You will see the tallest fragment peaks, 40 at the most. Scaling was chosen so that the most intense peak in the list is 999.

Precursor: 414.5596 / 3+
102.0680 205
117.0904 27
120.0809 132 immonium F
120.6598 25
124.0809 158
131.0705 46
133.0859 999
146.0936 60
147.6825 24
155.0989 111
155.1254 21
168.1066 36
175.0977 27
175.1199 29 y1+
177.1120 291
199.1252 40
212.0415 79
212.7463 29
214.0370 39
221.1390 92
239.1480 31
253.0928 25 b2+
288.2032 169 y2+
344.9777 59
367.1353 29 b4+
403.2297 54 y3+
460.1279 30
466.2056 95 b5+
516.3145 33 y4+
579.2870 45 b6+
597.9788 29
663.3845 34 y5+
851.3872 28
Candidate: DHGGVIFLDIR [very high, 99%]
PTMs: none
Calculated mass: 1240.6564 Da
Backbone bonds with an ion: 8 of 10
Observed mass: 1240.657 Da
Order not fixed by the main ion series: D1-H2

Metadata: Protease for the digest: trypsin.